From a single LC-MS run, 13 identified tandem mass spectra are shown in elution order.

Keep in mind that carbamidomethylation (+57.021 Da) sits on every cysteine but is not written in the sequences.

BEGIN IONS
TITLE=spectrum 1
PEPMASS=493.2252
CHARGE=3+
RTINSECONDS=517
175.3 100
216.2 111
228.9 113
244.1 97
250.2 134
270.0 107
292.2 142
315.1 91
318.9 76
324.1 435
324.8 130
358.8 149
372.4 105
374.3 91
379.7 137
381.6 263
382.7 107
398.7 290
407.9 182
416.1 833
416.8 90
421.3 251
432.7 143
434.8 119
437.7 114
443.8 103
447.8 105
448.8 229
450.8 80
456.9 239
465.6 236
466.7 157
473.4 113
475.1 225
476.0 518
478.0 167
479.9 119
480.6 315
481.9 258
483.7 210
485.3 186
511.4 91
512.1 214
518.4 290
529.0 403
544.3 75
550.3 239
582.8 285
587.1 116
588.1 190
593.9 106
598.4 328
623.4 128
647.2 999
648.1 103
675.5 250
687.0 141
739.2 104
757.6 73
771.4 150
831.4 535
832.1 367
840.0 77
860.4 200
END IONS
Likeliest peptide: SKDQQEDPEVM[+15.9949]R
Match probability: 0.99
PTMs: oxidation on M11 | Chemical formula: C58H96N18O25S | Mass error: +1.6 ppm | Stretches of unproven order: S1-K2, D3-E6, V10-M11
Fragment assignments: 175.3 y1 | 421.3 y3 | 550.3 y4 | 647.2 y5 | 324.1 y5++ | 381.6 y6++ | 216.2 b2 | 358.8 b6++ | 831.4 b7 | 416.1 b7++ | 529.0 b9++ | 648.1 y5 M+1

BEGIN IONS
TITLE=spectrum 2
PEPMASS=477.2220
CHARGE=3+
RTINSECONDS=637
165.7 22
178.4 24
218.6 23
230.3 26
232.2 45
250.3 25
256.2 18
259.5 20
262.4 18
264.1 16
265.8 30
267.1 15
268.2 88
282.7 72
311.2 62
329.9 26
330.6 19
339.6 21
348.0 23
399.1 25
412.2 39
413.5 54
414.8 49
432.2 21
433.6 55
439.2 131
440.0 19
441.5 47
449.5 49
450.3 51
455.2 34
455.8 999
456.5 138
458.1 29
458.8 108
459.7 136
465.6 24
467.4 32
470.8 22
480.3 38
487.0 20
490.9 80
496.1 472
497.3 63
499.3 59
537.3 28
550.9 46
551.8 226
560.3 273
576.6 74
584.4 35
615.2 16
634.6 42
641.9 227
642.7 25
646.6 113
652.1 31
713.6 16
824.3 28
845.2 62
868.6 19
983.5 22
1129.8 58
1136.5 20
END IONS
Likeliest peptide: M[+15.9949]YQPAQNRYDK
Match probability: 0.99
PTMs: oxidation on M1 | Chemical formula: C61H92N18O20S | Mass error: -1.0 ppm | Stretches of unproven order: P4-A5, Q6-K11
Fragment assignments: 412.2 y6++ | 496.1 y8++ | 560.3 y9++ | 641.9 y10++ | 311.2 b2 | 439.2 b3 | 440.0 b3 M+1

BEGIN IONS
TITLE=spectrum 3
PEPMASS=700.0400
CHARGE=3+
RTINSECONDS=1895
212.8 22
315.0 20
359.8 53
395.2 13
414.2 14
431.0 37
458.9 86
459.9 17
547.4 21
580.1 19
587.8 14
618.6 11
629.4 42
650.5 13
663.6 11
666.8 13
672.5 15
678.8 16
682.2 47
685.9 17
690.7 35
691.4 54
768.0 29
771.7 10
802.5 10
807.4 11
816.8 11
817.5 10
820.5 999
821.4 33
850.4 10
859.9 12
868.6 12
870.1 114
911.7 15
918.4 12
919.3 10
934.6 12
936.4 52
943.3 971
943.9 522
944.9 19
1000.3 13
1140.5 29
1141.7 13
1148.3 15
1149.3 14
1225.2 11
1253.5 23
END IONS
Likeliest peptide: VIFVPTATNSNKYVELM[+15.9949]R
Match probability: 0.99
PTMs: oxidation on M17 | Chemical formula: C94H152N24O28S | Mass error: +2.5 ppm | Stretches of unproven order: V1-I2, P5-V14, E15-R18
Fragment assignments: 820.5 y14++ | 870.1 y15++ | 943.9 y16++ | 212.8 b2 | 359.8 b3 | 458.9 b4 | 768.0 b14++ | 936.4 y7-H2O | 431.0 a4 | 459.9 b4 M+1

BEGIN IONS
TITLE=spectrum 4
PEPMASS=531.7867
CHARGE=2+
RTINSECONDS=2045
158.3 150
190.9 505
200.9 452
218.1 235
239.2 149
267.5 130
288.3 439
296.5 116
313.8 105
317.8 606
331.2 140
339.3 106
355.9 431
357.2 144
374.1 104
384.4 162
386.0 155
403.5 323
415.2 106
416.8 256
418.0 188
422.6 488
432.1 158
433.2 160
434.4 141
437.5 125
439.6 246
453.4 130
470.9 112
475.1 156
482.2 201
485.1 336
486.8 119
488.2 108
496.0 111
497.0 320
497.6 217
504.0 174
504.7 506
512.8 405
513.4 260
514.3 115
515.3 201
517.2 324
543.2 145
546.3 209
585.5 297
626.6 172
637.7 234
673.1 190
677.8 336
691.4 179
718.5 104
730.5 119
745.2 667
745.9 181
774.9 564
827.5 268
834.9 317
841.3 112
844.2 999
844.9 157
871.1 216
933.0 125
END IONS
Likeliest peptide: AFVDLNDIR
Match probability: 0.99
PTMs: none | Chemical formula: C47H75N13O15 | Mass error: +7.8 ppm | Stretches of unproven order: A1-F2, N6-D7, I8-R9
Fragment assignments: 288.3 y2 | 517.2 y4 | 745.2 y6 | 844.2 y7 | 422.6 y7++ | 433.2 b4 | 546.3 b5 | 386.0 y3-NH3 | 200.9 b2-H2O | 415.2 b4-H2O | 190.9 a2

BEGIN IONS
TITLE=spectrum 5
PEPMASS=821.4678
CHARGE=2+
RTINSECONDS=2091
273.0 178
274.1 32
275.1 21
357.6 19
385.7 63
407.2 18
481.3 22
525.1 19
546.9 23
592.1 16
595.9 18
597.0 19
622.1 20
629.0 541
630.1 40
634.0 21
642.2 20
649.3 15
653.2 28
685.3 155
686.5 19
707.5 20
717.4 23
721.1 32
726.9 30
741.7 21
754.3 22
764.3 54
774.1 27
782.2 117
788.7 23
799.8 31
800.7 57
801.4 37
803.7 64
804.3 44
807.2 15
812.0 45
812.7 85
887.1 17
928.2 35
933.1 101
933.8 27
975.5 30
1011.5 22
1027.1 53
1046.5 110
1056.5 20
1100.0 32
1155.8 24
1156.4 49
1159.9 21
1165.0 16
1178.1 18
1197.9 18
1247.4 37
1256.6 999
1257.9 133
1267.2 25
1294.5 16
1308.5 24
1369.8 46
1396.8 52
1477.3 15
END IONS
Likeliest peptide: NSAIPLLDTTKIEAR
Match probability: 0.99
PTMs: none | Chemical formula: C71H124N20O24 | Mass error: +6.9 ppm | Stretches of unproven order: S2-A3, P5-L6, L7-T9, T10-E13, A14-R15
Fragment assignments: 717.4 y6 | 1046.5 y9 | 1256.6 y11 | 629.0 y11++ | 1369.8 y12 | 685.3 y12++ | 764.3 y14++ | 273.0 b3 | 1396.8 b13 | 801.4 y7-NH3 | 812.7 precursor-H2O++

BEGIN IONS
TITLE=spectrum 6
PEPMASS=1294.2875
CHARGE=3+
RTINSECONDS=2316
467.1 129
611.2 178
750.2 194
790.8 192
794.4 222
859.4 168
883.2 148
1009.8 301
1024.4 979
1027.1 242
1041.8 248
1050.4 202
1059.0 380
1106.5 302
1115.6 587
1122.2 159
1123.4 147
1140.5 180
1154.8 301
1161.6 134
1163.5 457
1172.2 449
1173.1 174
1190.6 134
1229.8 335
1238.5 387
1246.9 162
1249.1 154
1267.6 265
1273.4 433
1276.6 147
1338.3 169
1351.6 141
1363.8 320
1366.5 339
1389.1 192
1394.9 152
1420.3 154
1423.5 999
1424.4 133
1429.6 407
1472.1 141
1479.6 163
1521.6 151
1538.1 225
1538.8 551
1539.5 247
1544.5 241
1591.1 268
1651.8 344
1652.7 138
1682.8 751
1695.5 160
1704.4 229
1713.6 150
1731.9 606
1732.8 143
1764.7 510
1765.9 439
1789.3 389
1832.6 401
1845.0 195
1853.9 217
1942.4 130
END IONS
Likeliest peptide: STLSQAIM[+15.9949]GHPSYTITQGQVLLDGQDVTEM[+15.9949]EVDER
Match probability: 0.99
PTMs: oxidation on M8 and oxidation on M30 | Chemical formula: C162H262N44O62S2 | Mass error: +6.8 ppm | Stretches of unproven order: S1-I7, M8-Y13, T14-Q17, G18-Q19, D26-V27, T28-E29, M30-V32
Fragment assignments: 794.4 y6 | 1024.4 y8 | 1238.5 y10 | 1366.5 y11 | 1423.5 y12 | 1538.8 y13 | 1651.8 y14 | 1764.7 y15 | 883.2 y15++ | 1246.9 y22++ | 1591.1 y28++ | 1832.6 b17 | 1009.8 b19++ | 1059.0 b20++ | 1115.6 b21++ | 1172.2 b22++ | 1229.8 b23++ | 1429.6 b27++ | 1544.5 b29++ | 1731.9 b32++ | 1789.3 b33++ | 1853.9 b34++ | 1521.6 y13-NH3 | 1249.1 b24-H2O++ | 1845.0 b34-H2O++ | 1106.5 b21-H2O++ or y9-NH3 | 1420.3 y25++ or b27-H2O++ | 1479.6 b28++ or y26-H2O++ | 1424.4 y12 M+1 | 1652.7 y14 M+1 | 1765.9 y15 M+1

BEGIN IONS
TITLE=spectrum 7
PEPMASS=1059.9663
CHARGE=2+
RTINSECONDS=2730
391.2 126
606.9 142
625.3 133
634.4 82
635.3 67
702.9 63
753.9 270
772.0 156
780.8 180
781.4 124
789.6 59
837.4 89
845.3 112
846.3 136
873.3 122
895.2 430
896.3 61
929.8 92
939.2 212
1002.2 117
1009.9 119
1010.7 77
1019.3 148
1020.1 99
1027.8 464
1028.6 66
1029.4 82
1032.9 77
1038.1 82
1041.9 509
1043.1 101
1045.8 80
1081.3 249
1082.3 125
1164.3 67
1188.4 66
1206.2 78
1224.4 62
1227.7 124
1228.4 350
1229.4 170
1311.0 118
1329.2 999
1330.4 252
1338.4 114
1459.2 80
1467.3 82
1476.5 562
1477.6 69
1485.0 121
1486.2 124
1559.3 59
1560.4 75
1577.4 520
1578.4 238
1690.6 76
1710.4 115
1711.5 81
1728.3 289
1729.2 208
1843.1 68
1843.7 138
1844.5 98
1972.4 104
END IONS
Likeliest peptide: ELGELTFTM[+15.9949]WNM[+15.9949]GWDEK
Match probability: 0.99
PTMs: oxidation on M9 and oxidation on M12 | Chemical formula: C94H135N21O31S2 | Mass error: +5.0 ppm | Stretches of unproven order: E1-L2, G3-E4, G13-W14, E16-K17
Fragment assignments: 391.2 y3 | 634.4 y5 | 781.4 y6 | 895.2 y7 | 1081.3 y8 | 1228.4 y9 | 1329.2 y10 | 1476.5 y11 | 1577.4 y12 | 789.6 y12++ | 1690.6 y13 | 939.2 y15++ | 1224.4 b10 | 1338.4 b11 | 1843.7 b15 | 1560.4 y12-NH3 | 929.8 y15-H2O++ | 625.3 b6-H2O | 873.3 b8-H2O | 896.3 y7 M+1 | 1082.3 y8 M+1 | 1229.4 y9 M+1 | 1477.6 y11 M+1 | 1578.4 y12 M+1 | 1844.5 b15 M+1

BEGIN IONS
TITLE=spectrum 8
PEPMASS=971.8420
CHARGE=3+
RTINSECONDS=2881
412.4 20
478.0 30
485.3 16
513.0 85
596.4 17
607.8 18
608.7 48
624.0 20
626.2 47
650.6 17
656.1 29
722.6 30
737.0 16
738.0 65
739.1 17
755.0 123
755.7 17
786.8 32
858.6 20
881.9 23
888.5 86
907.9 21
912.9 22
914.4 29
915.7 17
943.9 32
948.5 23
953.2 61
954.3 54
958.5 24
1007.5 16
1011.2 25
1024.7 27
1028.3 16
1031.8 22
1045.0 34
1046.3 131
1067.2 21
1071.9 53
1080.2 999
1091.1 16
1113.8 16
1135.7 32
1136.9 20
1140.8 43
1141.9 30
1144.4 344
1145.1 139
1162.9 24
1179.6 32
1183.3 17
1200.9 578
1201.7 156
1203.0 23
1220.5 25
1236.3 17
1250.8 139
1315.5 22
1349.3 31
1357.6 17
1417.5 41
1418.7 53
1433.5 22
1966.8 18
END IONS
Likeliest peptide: GLNEVLEPSQTAQIALETMAGKGTEIGR
Match probability: 0.90
PTMs: none | Chemical formula: C123H209N35O44S | Mass error: +4.4 ppm | Stretches of unproven order: G1-E4, S9-Q10, T11-I14, A15-T24, E25-R28
Fragment assignments: 1433.5 y14 | 1031.8 y20++ | 1080.2 y21++ | 1144.4 y22++ | 1200.9 y23++ | 1250.8 y24++ | 513.0 b5 | 626.2 b6 | 755.0 b7 | 1067.2 b10 | 1220.5 b24++ | 888.5 y9 or b17-H2O++

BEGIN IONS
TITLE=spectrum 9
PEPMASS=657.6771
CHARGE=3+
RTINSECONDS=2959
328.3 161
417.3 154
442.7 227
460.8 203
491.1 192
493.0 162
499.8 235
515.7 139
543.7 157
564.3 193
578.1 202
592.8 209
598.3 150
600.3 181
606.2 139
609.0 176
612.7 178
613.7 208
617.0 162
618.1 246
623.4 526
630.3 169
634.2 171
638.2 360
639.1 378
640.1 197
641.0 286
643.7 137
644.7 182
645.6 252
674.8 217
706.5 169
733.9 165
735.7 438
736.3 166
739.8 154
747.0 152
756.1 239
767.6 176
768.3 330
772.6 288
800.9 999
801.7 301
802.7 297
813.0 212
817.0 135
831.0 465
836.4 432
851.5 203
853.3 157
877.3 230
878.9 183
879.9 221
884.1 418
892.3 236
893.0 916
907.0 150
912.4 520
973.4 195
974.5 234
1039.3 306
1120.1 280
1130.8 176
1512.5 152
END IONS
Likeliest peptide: SVITTELTGAFDLYNQAK
Match probability: 0.90
PTMs: none | Chemical formula: C88H139N21O30 | Mass error: +5.0 ppm | Stretches of unproven order: S1-V2, E6-T8, G9-A10, Y14-Q16, A17-K18
Fragment assignments: 623.4 y5 | 736.3 y6 | 851.5 y7 | 499.8 y8++ | 564.3 y10++ | 735.7 y13++ | 836.4 y15++ | 893.0 y16++ | 973.4 b10 | 674.8 b13++ | 877.3 b16++ | 606.2 y5-NH3 | 884.1 y16-H2O++

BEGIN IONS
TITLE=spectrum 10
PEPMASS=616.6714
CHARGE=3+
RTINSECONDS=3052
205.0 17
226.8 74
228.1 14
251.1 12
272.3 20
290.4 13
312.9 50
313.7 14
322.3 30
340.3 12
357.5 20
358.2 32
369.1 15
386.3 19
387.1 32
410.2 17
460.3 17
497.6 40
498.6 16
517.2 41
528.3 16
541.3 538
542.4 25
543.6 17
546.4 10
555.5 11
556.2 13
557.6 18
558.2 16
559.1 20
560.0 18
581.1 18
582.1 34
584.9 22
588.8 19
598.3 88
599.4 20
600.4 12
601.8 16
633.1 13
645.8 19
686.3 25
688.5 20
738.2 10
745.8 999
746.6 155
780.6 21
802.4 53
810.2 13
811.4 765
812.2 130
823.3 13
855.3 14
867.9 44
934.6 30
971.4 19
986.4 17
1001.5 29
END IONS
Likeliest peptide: LLMPEFPVEKFVEAAK
Match probability: 0.90
PTMs: none | Chemical formula: C88H138N18O23S | Mass error: +1.1 ppm | Stretches of unproven order: P4-F6, P7-F11, V12-E13, A14-K16
Fragment assignments: 517.2 y5 | 559.1 y10++ | 745.8 y13++ | 497.6 y13+++ | 811.4 y14++ | 541.3 y14+++ | 867.9 y15++ | 358.2 b3 | 780.6 b13++ | 802.4 y14-H2O++

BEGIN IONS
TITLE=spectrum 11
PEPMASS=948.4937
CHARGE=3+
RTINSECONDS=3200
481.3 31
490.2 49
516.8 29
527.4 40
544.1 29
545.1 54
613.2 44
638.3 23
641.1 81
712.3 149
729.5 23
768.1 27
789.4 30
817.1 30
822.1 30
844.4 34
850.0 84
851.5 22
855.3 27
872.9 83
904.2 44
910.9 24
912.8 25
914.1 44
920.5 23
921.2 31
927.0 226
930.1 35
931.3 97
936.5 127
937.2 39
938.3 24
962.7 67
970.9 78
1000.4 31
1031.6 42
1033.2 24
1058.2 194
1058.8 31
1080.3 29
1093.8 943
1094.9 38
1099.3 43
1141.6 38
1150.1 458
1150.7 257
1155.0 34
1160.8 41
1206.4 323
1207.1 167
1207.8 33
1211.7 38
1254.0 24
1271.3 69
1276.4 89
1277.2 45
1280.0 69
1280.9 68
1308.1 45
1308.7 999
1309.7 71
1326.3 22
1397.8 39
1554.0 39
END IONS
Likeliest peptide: NIGM[+15.9949]ILADNELAANLEKIDLDAVESR
Match probability: 0.99
PTMs: oxidation on M4 | Chemical formula: C120H203N33O44S | Mass error: +7.4 ppm | Stretches of unproven order: N1-I2, N9-E16, K17-I18, L20-A22, V23-R26
Fragment assignments: 490.2 y4 | 789.4 y7 | 904.2 y8 | 1058.2 y19++ | 1093.8 y20++ | 1150.1 y21++ | 1206.4 y22++ | 1280.0 y23++ | 1308.7 y24++ | 872.9 y24+++ | 545.1 b5 | 844.4 b8 | 850.0 b16++ | 641.1 b6-NH3 | 712.3 b7-NH3

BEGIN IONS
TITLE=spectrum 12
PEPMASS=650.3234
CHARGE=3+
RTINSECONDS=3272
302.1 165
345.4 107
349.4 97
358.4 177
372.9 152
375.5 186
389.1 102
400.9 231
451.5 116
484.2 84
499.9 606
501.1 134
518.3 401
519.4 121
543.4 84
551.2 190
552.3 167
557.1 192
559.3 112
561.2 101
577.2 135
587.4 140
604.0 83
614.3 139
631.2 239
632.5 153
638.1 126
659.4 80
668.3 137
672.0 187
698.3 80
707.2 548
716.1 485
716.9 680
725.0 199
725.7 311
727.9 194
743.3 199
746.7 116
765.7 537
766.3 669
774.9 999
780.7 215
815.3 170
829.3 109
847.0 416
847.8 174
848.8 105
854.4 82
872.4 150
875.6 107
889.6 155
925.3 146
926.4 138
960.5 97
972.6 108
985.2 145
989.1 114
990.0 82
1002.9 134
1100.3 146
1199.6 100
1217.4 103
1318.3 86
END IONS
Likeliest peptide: GDEVVFNDIIDTLENQK
Match probability: 0.99
PTMs: none | Chemical formula: C84H133N21O32 | Mass error: +3.0 ppm | Stretches of unproven order: G1-E3, F6-I9, N15-K17
Fragment assignments: 389.1 y3 | 518.3 y4 | 631.2 y5 | 847.0 y7 | 960.5 y8 | 725.7 y12++ | 774.9 y13++ | 302.1 b3 | 400.9 b4 | 499.9 b5 | 989.1 b9 | 1217.4 b11 | 1318.3 b12 | 659.4 b12++ | 716.9 b13++ | 780.7 b14++ | 707.2 b13-H2O++ | 501.1 b5 M+1 | 519.4 y4 M+1 | 847.8 y7 M+1 | 990.0 b9 M+1

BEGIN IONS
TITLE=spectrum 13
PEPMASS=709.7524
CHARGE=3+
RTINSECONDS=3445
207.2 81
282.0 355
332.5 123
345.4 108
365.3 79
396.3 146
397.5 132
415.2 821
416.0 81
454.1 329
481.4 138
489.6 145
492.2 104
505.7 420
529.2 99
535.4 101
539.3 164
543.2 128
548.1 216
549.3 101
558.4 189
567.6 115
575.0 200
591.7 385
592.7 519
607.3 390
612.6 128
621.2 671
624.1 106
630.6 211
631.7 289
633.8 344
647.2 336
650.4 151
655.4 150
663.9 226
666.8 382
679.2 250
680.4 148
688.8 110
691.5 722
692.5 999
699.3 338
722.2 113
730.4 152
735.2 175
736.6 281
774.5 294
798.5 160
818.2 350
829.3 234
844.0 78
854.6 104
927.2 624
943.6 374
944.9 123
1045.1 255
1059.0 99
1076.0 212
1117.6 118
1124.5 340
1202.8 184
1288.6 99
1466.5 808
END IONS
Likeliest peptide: GVPIAQAVATYLNVPFVIVR
Match probability: 0.90
PTMs: none | Chemical formula: C101H163N25O25 | Mass error: +4.8 ppm | Stretches of unproven order: G1-V8, A9-Y11, N13-V14, F16-R20
Fragment assignments: 633.8 y5 | 730.4 y6 | 943.6 y8 | 529.2 y9++ | 736.6 b8 | 592.7 b12++ | 699.3 b14++ | 1202.8 y10-NH3 | 549.3 b6-NH3

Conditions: The origin of the sample is Trichococcus patagoniensis. Conditions of this sample: strain: DSM 18806T; material: cells; treatment: growth at 30 °C; extract: French press lysate, in-gel tryptic digest; fraction: gel slice c. The protease used was trypsin. The fragmentation method was CID, and the measurements were made on LTQ Orbitrap. Expect fragment mass errors of up to 0.5 m/z.